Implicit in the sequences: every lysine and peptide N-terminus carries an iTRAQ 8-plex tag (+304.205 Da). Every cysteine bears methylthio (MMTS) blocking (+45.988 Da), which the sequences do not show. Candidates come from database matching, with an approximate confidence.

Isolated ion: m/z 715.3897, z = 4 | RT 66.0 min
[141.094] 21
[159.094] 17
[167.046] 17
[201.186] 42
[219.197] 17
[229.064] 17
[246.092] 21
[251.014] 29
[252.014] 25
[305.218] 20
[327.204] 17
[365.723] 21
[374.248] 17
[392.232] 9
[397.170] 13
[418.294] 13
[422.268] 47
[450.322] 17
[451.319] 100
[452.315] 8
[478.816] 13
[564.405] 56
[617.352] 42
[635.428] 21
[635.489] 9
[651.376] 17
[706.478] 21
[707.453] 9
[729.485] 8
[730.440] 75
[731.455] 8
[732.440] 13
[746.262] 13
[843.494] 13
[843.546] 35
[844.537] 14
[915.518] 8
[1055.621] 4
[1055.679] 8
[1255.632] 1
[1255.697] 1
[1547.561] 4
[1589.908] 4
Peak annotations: {"451.319": "y1", "564.405": "y2", "706.478": "y4", "617.352": "b3", "730.440": "b4", "1055.679": "b7", "327.204": "LVN internal"}
Ranking:
- SPQLILVNMASFPECTAAAIK, 0.90
Modifications: only the fixed ones
Molecular formula: C113[13C]14H212N30[15N]2O35S3
Calculated monoisotopic mass: 2857.5365 Da
Mass error: -2.4 ppm
Explained intensity: 36%
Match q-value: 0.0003
Organism: Homo sapiens
Neutral mass: 2857.530 Da
Residues the ladder does not order: S1-Q3, I5-V7, N8-A17

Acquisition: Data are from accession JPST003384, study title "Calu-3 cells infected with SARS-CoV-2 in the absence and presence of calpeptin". Source species: Homo sapiens. Sample conditions: strain: Calu-3; material: cells. Digestion of the proteins employed trypsin. Spectrometer: TripleTOF 5600.